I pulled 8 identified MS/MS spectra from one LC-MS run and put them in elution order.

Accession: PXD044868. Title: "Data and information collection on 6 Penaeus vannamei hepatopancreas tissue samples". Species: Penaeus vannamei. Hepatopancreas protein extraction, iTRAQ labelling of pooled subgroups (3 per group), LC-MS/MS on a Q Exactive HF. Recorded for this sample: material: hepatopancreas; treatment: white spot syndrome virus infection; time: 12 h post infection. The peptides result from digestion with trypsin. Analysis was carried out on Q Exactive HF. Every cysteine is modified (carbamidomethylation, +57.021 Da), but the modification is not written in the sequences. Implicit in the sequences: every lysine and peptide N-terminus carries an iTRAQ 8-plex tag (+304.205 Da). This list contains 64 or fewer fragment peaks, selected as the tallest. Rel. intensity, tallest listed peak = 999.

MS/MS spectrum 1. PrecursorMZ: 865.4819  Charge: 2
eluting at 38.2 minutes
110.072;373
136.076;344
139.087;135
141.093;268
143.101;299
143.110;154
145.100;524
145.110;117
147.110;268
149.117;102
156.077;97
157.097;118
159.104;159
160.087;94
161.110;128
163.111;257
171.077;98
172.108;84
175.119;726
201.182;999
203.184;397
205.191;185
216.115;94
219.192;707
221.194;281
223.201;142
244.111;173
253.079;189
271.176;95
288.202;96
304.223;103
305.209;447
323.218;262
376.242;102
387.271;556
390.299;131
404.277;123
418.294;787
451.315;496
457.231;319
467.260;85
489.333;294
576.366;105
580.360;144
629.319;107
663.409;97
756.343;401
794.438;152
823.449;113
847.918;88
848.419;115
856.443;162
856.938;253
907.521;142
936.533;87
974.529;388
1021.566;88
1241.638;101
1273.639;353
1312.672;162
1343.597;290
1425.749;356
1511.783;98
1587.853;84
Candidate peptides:
1) LASSMLNEEK 99%
Modified residues: only the fixed ones | Mass error: -2.8 ppm | Bonds covered: 8 of 9 | Protein match: Putative phosphoglucomutase-2 (C7M84_004699, A0A423TJV3)
Fragment annotation:
110.072;373 (unassigned)
136.076;344 (unassigned)
139.087;135 (unassigned)
141.093;268 (unassigned)
143.101;299 (unassigned)
143.110;154 (unassigned)
145.100;524 (unassigned)
145.110;117 (unassigned)
147.110;268 (unassigned)
149.117;102 (unassigned)
156.077;97 (unassigned)
157.097;118 (unassigned)
159.104;159 (unassigned)
160.087;94 (unassigned)
161.110;128 (unassigned)
163.111;257 (unassigned)
171.077;98 (unassigned)
172.108;84 (unassigned)
175.119;726 (unassigned)
201.182;999 (unassigned)
203.184;397 (unassigned)
205.191;185 (unassigned)
216.115;94 (unassigned)
219.192;707 (unassigned)
221.194;281 (unassigned)
223.201;142 (unassigned)
244.111;173 (unassigned)
253.079;189 (unassigned)
271.176;95 (unassigned)
288.202;96 (unassigned)
304.223;103 (unassigned)
305.209;447 (unassigned)
323.218;262 (unassigned)
376.242;102 (unassigned)
387.271;556 (unassigned)
390.299;131 (a1)
404.277;123 (unassigned)
418.294;787 (b1)
451.315;496 (y1)
457.231;319 (unassigned)
467.260;85 (unassigned)
489.333;294 (b2)
576.366;105 (b3)
580.360;144 (y2)
629.319;107 (unassigned)
663.409;97 (unassigned)
756.343;401 (unassigned)
794.438;152 (b5)
823.449;113 (y4)
847.918;88 (unassigned)
848.419;115 (unassigned)
856.443;162 (unassigned)
856.938;253 (unassigned)
907.521;142 (b6)
936.533;87 (y5)
974.529;388 (unassigned)
1021.566;88 (b7)
1241.638;101 (y8)
1273.639;353 (unassigned)
1312.672;162 (y9)
1343.597;290 (unassigned)
1425.749;356 (unassigned)
1511.783;98 (unassigned)
1587.853;84 (unassigned)

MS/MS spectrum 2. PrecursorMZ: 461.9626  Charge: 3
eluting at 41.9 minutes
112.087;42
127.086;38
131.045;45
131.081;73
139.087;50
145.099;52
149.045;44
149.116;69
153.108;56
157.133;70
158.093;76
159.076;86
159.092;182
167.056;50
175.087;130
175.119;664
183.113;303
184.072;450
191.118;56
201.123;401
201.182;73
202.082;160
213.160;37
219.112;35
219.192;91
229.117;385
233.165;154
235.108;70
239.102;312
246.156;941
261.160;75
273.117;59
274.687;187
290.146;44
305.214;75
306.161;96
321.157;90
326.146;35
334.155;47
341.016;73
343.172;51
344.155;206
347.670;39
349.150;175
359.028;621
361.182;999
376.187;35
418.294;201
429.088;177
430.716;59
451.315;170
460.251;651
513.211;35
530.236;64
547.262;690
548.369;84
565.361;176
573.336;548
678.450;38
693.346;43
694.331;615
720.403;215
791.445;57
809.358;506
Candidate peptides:
1) IFLTGPK 90%
Modified residues: only the fixed ones | Mass error: -6.3 ppm | Bonds covered: 5 of 6 | Protein match: Pyruvate carboxylase (C7M84_013646, A0A3R7SN98)
Fragment annotation:
112.087;42 (unassigned)
127.086;38 (unassigned)
131.045;45 (unassigned)
131.081;73 (unassigned)
139.087;50 (unassigned)
145.099;52 (unassigned)
149.045;44 (unassigned)
149.116;69 (unassigned)
153.108;56 (unassigned)
157.133;70 (unassigned)
158.093;76 (unassigned)
159.076;86 (unassigned)
159.092;182 (unassigned)
167.056;50 (unassigned)
175.087;130 (unassigned)
175.119;664 (unassigned)
183.113;303 (unassigned)
184.072;450 (unassigned)
191.118;56 (unassigned)
201.123;401 (unassigned)
201.182;73 (unassigned)
202.082;160 (unassigned)
213.160;37 (unassigned)
219.112;35 (unassigned)
219.192;91 (unassigned)
229.117;385 (unassigned)
233.165;154 (unassigned)
235.108;70 (unassigned)
239.102;312 (unassigned)
246.156;941 (unassigned)
261.160;75 (unassigned)
273.117;59 (unassigned)
274.687;187 (y2^2+)
290.146;44 (unassigned)
305.214;75 (unassigned)
306.161;96 (unassigned)
321.157;90 (unassigned)
326.146;35 (unassigned)
334.155;47 (unassigned)
341.016;73 (unassigned)
343.172;51 (unassigned)
344.155;206 (unassigned)
347.670;39 (unassigned)
349.150;175 (unassigned)
359.028;621 (unassigned)
361.182;999 (unassigned)
376.187;35 (unassigned)
418.294;201 (b1)
429.088;177 (unassigned)
430.716;59 (unassigned)
451.315;170 (y1)
460.251;651 (unassigned)
513.211;35 (unassigned)
530.236;64 (unassigned)
547.262;690 (unassigned)
548.369;84 (y2)
565.361;176 (b2)
573.336;548 (unassigned)
678.450;38 (b3)
693.346;43 (unassigned)
694.331;615 (unassigned)
720.403;215 (unassigned)
791.445;57 (unassigned)
809.358;506 (unassigned)

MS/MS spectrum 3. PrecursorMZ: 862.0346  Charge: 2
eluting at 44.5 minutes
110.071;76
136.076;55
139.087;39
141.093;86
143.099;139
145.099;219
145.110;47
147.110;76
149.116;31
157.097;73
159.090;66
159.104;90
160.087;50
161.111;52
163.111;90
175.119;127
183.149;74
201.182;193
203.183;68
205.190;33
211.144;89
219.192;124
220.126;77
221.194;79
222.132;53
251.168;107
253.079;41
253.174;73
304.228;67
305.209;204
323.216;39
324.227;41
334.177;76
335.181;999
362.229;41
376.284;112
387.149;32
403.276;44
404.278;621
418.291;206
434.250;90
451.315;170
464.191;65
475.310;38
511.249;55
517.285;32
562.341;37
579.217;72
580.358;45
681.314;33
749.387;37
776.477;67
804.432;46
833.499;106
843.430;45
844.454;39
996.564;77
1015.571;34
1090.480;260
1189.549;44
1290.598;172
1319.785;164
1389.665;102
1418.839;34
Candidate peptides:
1) VPILYGPVEK 99%
Modified residues: only the fixed ones | Mass error: +0.3 ppm | Bonds covered: 6 of 9 | Protein match: Methionine adenosyltransferase 2 subunit beta (C7M84_019727, A0A3R7QBB5)
Fragment annotation:
110.071;76 (unassigned)
136.076;55 (imm. Y)
139.087;39 (unassigned)
141.093;86 (unassigned)
143.099;139 (unassigned)
145.099;219 (unassigned)
145.110;47 (unassigned)
147.110;76 (unassigned)
149.116;31 (unassigned)
157.097;73 (unassigned)
159.090;66 (unassigned)
159.104;90 (unassigned)
160.087;50 (unassigned)
161.111;52 (unassigned)
163.111;90 (unassigned)
175.119;127 (unassigned)
183.149;74 (unassigned)
201.182;193 (unassigned)
203.183;68 (unassigned)
205.190;33 (unassigned)
211.144;89 (unassigned)
219.192;124 (unassigned)
220.126;77 (unassigned)
221.194;79 (unassigned)
222.132;53 (unassigned)
251.168;107 (unassigned)
253.079;41 (unassigned)
253.174;73 (unassigned)
304.228;67 (unassigned)
305.209;204 (tag ion)
323.216;39 (unassigned)
324.227;41 (internal PIL)
334.177;76 (internal LYG)
335.181;999 (unassigned)
362.229;41 (unassigned)
376.284;112 (a1)
387.149;32 (unassigned)
403.276;44 (unassigned)
404.278;621 (b1)
418.291;206 (unassigned)
434.250;90 (unassigned)
451.315;170 (y1)
464.191;65 (unassigned)
475.310;38 (unassigned)
511.249;55 (unassigned)
517.285;32 (unassigned)
562.341;37 (unassigned)
579.217;72 (unassigned)
580.358;45 (y2)
681.314;33 (unassigned)
749.387;37 (unassigned)
776.477;67 (y4)
804.432;46 (unassigned)
833.499;106 (y5)
843.430;45 (unassigned)
844.454;39 (unassigned)
996.564;77 (y6)
1015.571;34 (unassigned)
1090.480;260 (unassigned)
1189.549;44 (unassigned)
1290.598;172 (unassigned)
1319.785;164 (y9)
1389.665;102 (unassigned)
1418.839;34 (unassigned)

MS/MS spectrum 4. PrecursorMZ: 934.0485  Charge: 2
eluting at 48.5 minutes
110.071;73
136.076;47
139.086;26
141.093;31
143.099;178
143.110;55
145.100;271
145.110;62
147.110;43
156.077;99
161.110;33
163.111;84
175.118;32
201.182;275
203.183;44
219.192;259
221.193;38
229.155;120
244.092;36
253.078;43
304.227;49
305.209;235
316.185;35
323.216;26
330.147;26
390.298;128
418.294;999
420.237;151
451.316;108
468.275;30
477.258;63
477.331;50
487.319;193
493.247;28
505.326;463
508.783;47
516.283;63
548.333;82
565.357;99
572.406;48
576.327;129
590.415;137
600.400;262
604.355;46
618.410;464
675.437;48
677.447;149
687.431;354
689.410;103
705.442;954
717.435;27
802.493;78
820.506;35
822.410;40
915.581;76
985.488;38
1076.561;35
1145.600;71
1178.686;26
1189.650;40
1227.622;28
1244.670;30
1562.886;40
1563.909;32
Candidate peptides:
1) DGVILCNLINK 90%
Modified residues: only the fixed ones | Mass error: -1.8 ppm | Bonds covered: 9 of 10 | Protein match: Putative muscle-specific protein 20 (C7M84_006893, A0A423TDK5)
Fragment annotation:
110.071;73 (unassigned)
136.076;47 (unassigned)
139.086;26 (unassigned)
141.093;31 (unassigned)
143.099;178 (unassigned)
143.110;55 (unassigned)
145.100;271 (unassigned)
145.110;62 (unassigned)
147.110;43 (unassigned)
156.077;99 (unassigned)
161.110;33 (unassigned)
163.111;84 (unassigned)
175.118;32 (unassigned)
201.182;275 (unassigned)
203.183;44 (unassigned)
219.192;259 (unassigned)
221.193;38 (unassigned)
229.155;120 (unassigned)
244.092;36 (unassigned)
253.078;43 (unassigned)
304.227;49 (unassigned)
305.209;235 (tag ion)
316.185;35 (unassigned)
323.216;26 (unassigned)
330.147;26 (unassigned)
390.298;128 (unassigned)
418.294;999 (unassigned)
420.237;151 (b1)
451.316;108 (y1)
468.275;30 (unassigned)
477.258;63 (b2)
477.331;50 (unassigned)
487.319;193 (unassigned)
493.247;28 (unassigned)
505.326;463 (unassigned)
508.783;47 (unassigned)
516.283;63 (unassigned)
548.333;82 (a3)
565.357;99 (y2)
572.406;48 (unassigned)
576.327;129 (b3)
590.415;137 (unassigned)
600.400;262 (unassigned)
604.355;46 (unassigned)
618.410;464 (unassigned)
675.437;48 (unassigned)
677.447;149 (unassigned)
687.431;354 (unassigned)
689.410;103 (b4)
705.442;954 (unassigned)
717.435;27 (unassigned)
802.493;78 (b5)
820.506;35 (unassigned)
822.410;40 (unassigned)
915.581;76 (unassigned)
985.488;38 (unassigned)
1076.561;35 (b7)
1145.600;71 (unassigned)
1178.686;26 (y7)
1189.650;40 (b8)
1227.622;28 (unassigned)
1244.670;30 (unassigned)
1562.886;40 (unassigned)
1563.909;32 (unassigned)

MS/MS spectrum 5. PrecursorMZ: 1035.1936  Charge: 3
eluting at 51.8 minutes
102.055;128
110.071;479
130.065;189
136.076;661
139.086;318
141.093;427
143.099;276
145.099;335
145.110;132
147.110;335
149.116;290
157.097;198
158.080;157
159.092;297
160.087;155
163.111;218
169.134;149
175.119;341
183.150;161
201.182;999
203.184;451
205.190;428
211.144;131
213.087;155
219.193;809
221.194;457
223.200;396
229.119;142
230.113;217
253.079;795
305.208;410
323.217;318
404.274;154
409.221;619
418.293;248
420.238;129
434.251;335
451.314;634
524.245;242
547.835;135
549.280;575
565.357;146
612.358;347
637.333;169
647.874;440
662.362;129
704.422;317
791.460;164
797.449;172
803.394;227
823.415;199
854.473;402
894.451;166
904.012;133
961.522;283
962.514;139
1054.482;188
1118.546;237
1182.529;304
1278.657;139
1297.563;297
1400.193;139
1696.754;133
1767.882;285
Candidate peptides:
1) EDIKEALGENVDQCAWIDFSR 99%
Modified residues: only the fixed ones | Mass error: +1.5 ppm | Bonds covered: 18 of 20 | Protein match: Putative la protein-like (C7M84_008248, A0A3R7R0A4)
Fragment annotation:
102.055;128 (imm. E)
110.071;479 (unassigned)
130.065;189 (unassigned)
136.076;661 (unassigned)
139.086;318 (unassigned)
141.093;427 (unassigned)
143.099;276 (unassigned)
145.099;335 (unassigned)
145.110;132 (unassigned)
147.110;335 (unassigned)
149.116;290 (unassigned)
157.097;198 (unassigned)
158.080;157 (unassigned)
159.092;297 (imm. W)
160.087;155 (unassigned)
163.111;218 (unassigned)
169.134;149 (unassigned)
175.119;341 (y1)
183.150;161 (unassigned)
201.182;999 (unassigned)
203.184;451 (unassigned)
205.190;428 (unassigned)
211.144;131 (unassigned)
213.087;155 (unassigned)
219.193;809 (unassigned)
221.194;457 (unassigned)
223.200;396 (unassigned)
229.119;142 (unassigned)
230.113;217 (unassigned)
253.079;795 (unassigned)
305.208;410 (unassigned)
323.217;318 (unassigned)
404.274;154 (unassigned)
409.221;619 (y3)
418.293;248 (unassigned)
420.238;129 (unassigned)
434.251;335 (b1)
451.314;634 (unassigned)
524.245;242 (y4)
547.835;135 (b4^2+)
549.280;575 (b2)
565.357;146 (unassigned)
612.358;347 (b5^2+)
637.333;169 (y5)
647.874;440 (b6^2+)
662.362;129 (b3)
704.422;317 (b7^2+)
791.460;164 (unassigned)
797.449;172 (b9^2+)
803.394;227 (unassigned)
823.415;199 (y6)
854.473;402 (b10^2+)
894.451;166 (y7)
904.012;133 (b11^2+)
961.522;283 (b12^2+)
962.514;139 (unassigned)
1054.482;188 (y8)
1118.546;237 (unassigned)
1182.529;304 (y9)
1278.657;139 (unassigned)
1297.563;297 (y10)
1400.193;139 (unassigned)
1696.754;133 (y14)
1767.882;285 (unassigned)

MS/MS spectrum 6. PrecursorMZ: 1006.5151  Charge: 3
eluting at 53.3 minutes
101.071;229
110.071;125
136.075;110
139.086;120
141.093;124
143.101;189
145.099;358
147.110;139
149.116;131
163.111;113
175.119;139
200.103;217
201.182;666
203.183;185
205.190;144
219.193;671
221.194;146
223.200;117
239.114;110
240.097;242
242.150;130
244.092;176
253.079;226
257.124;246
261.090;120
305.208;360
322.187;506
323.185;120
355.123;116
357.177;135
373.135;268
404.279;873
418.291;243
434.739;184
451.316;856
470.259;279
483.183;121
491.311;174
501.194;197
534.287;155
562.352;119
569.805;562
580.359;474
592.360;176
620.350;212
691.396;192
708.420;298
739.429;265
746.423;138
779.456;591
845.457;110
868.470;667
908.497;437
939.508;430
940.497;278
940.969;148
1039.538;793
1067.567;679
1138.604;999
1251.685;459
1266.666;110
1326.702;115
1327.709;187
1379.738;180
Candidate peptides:
1) VSTFEAQALQDEQQVMEAQEK 99%
Modified residues: only the fixed ones | Mass error: -1.3 ppm | Bonds covered: 18 of 20 | Protein match: Laminin subunit gamma-1 (C7M84_012048, A0A3R7NXU5)
Fragment annotation:
101.071;229 (imm. Q)
110.071;125 (unassigned)
136.075;110 (unassigned)
139.086;120 (unassigned)
141.093;124 (unassigned)
143.101;189 (unassigned)
145.099;358 (unassigned)
147.110;139 (unassigned)
149.116;131 (unassigned)
163.111;113 (unassigned)
175.119;139 (unassigned)
200.103;217 (internal AQ)
201.182;666 (unassigned)
203.183;185 (unassigned)
205.190;144 (unassigned)
219.193;671 (unassigned)
221.194;146 (unassigned)
223.200;117 (unassigned)
239.114;110 (unassigned)
240.097;242 (unassigned)
242.150;130 (internal LQ)
244.092;176 (internal QD)
253.079;226 (unassigned)
257.124;246 (internal QQ)
261.090;120 (internal ME)
305.208;360 (unassigned)
322.187;506 (unassigned)
323.185;120 (unassigned)
355.123;116 (internal QDE-H2O)
357.177;135 (internal LQD)
373.135;268 (internal QDE)
404.279;873 (b1)
418.291;243 (unassigned)
434.739;184 (unassigned)
451.316;856 (y1)
470.259;279 (unassigned)
483.183;121 (unassigned)
491.311;174 (b2)
501.194;197 (internal QDEQ)
534.287;155 (unassigned)
562.352;119 (y2-H2O)
569.805;562 (y7^2+)
580.359;474 (y2)
592.360;176 (b3)
620.350;212 (unassigned)
691.396;192 (y3-NH3)
708.420;298 (y3)
739.429;265 (b4)
746.423;138 (unassigned)
779.456;591 (y4)
845.457;110 (unassigned)
868.470;667 (b5)
908.497;437 (y5)
939.508;430 (b6)
940.497;278 (unassigned)
940.969;148 (unassigned)
1039.538;793 (y6)
1067.567;679 (b7)
1138.604;999 (b8)
1251.685;459 (b9)
1266.666;110 (y8)
1326.702;115 (unassigned)
1327.709;187 (unassigned)
1379.738;180 (b10)

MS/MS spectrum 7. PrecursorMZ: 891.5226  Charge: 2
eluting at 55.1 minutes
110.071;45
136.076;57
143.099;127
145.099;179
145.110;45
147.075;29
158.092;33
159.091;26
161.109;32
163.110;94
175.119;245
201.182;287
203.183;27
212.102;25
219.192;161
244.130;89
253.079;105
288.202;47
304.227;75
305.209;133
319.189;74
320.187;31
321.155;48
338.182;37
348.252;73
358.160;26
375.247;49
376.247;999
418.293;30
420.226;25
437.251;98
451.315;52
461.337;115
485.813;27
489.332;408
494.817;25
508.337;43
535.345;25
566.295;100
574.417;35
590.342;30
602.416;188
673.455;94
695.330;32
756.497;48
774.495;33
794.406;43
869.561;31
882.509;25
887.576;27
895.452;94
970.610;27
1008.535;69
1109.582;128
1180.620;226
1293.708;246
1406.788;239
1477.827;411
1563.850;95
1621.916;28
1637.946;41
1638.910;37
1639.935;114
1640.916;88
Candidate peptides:
1) AILATLTVEEVYR 99%
Modified residues: only the fixed ones | Mass error: +3.6 ppm | Bonds covered: 12 of 12 | Protein match: Flotillin-2 (C7M84_004155, A0A159YJS1)
Fragment annotation:
110.071;45 (unassigned)
136.076;57 (imm. Y)
143.099;127 (unassigned)
145.099;179 (unassigned)
145.110;45 (unassigned)
147.075;29 (unassigned)
158.092;33 (y1-NH3)
159.091;26 (unassigned)
161.109;32 (unassigned)
163.110;94 (unassigned)
175.119;245 (y1)
201.182;287 (unassigned)
203.183;27 (unassigned)
212.102;25 (unassigned)
219.192;161 (unassigned)
244.130;89 (unassigned)
253.079;105 (unassigned)
288.202;47 (unassigned)
304.227;75 (unassigned)
305.209;133 (unassigned)
319.189;74 (unassigned)
320.187;31 (unassigned)
321.155;48 (y2-NH3)
338.182;37 (y2)
348.252;73 (a1)
358.160;26 (internal VEE)
375.247;49 (unassigned)
376.247;999 (b1)
418.293;30 (unassigned)
420.226;25 (y3-NH3)
437.251;98 (y3)
451.315;52 (unassigned)
461.337;115 (a2)
485.813;27 (unassigned)
489.332;408 (b2)
494.817;25 (unassigned)
508.337;43 (unassigned)
535.345;25 (unassigned)
566.295;100 (y4)
574.417;35 (a3)
590.342;30 (unassigned)
602.416;188 (b3)
673.455;94 (b4)
695.330;32 (y5)
756.497;48 (b5-H2O)
774.495;33 (b5)
794.406;43 (y6)
869.561;31 (unassigned)
882.509;25 (precursor-H2O^2+)
887.576;27 (b6)
895.452;94 (y7)
970.610;27 (unassigned)
1008.535;69 (y8)
1109.582;128 (y9)
1180.620;226 (y10)
1293.708;246 (y11)
1406.788;239 (y12)
1477.827;411 (unassigned)
1563.850;95 (unassigned)
1621.916;28 (unassigned)
1637.946;41 (unassigned)
1638.910;37 (unassigned)
1639.935;114 (unassigned)
1640.916;88 (unassigned)

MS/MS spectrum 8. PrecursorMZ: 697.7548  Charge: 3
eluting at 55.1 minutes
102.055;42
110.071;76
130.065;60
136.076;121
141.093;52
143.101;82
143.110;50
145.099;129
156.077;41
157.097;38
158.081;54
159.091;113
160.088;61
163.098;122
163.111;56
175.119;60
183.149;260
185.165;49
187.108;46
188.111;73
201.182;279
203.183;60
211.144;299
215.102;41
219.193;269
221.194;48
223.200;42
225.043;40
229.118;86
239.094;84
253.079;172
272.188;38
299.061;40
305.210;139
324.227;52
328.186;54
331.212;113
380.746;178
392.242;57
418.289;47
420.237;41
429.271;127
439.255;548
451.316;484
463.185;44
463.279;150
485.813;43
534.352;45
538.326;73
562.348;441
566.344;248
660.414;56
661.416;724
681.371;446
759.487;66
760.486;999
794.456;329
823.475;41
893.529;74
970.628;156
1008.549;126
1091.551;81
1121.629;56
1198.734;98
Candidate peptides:
1) SAVVVPIIDVIDDK 99%
Modified residues: only the fixed ones | Mass error: -1.1 ppm | Bonds covered: 12 of 13 | Protein match: Polypeptide N-acetylgalactosaminyltransferase (C7M84_017931, A0A3R7QDJ8)
Fragment annotation:
102.055;42 (unassigned)
110.071;76 (unassigned)
130.065;60 (unassigned)
136.076;121 (unassigned)
141.093;52 (unassigned)
143.101;82 (unassigned)
143.110;50 (unassigned)
145.099;129 (unassigned)
156.077;41 (unassigned)
157.097;38 (unassigned)
158.081;54 (unassigned)
159.091;113 (unassigned)
160.088;61 (unassigned)
163.098;122 (unassigned)
163.111;56 (unassigned)
175.119;60 (unassigned)
183.149;260 (internal PI-CO)
185.165;49 (unassigned)
187.108;46 (internal DV-CO)
188.111;73 (unassigned)
201.182;279 (unassigned)
203.183;60 (unassigned)
211.144;299 (internal PI)
215.102;41 (internal DV)
219.193;269 (unassigned)
221.194;48 (unassigned)
223.200;42 (unassigned)
225.043;40 (unassigned)
229.118;86 (internal ID)
239.094;84 (unassigned)
253.079;172 (unassigned)
272.188;38 (unassigned)
299.061;40 (unassigned)
305.210;139 (tag ion)
324.227;52 (internal PII)
328.186;54 (internal IDV)
331.212;113 (unassigned)
380.746;178 (unassigned)
392.242;57 (b1)
418.289;47 (unassigned)
420.237;41 (unassigned)
429.271;127 (unassigned)
439.255;548 (internal PIID)
451.316;484 (y1)
463.185;44 (unassigned)
463.279;150 (b2)
485.813;43 (unassigned)
534.352;45 (a3)
538.326;73 (internal PIIDV)
562.348;441 (b3)
566.344;248 (y2)
660.414;56 (unassigned)
661.416;724 (b4)
681.371;446 (y3)
759.487;66 (unassigned)
760.486;999 (b5)
794.456;329 (y4)
823.475;41 (unassigned)
893.529;74 (y5)
970.628;156 (b7)
1008.549;126 (y6)
1091.551;81 (unassigned)
1121.629;56 (y7)
1198.734;98 (b9)